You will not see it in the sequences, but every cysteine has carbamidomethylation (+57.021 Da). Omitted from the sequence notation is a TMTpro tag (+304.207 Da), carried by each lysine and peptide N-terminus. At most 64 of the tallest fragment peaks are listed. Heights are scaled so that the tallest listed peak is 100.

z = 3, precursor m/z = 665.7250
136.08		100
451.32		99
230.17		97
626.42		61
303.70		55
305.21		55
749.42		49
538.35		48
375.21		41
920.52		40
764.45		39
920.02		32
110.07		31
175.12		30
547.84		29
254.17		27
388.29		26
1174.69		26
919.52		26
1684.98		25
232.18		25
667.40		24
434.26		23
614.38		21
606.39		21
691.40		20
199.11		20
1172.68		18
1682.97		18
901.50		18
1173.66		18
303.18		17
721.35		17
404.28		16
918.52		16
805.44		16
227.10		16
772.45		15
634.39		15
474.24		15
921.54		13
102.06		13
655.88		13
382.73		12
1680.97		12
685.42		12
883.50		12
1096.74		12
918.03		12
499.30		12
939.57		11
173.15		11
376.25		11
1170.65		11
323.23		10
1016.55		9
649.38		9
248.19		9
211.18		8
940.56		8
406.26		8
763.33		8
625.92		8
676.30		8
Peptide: EKLDESAYK (very high, 99%)
Formula: C71[13C]21H150N14[15N]6O27; Precursor mass error: +1.3 ppm; Precursor neutral mass: 1994.153 Da
Ion assignments:
102.06: imm E
136.08: imm Y
305.21: intact tag
406.26: a1
434.26: b1
451.32: y1
547.84: b4^2+
614.38: y2
655.88: b6^2+
685.42: y3
691.40: b7^2+
772.45: y4
901.50: y5

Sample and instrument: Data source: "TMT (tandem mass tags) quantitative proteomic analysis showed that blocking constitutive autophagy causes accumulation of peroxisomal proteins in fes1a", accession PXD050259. Organism: Arabidopsis thaliana. Experimental condition: material: seedlings; medium: MS solid medium. The digesting enzyme was trypsin. The mass spectrometer used was Q Exactive HF, with HCD as the fragmentation method.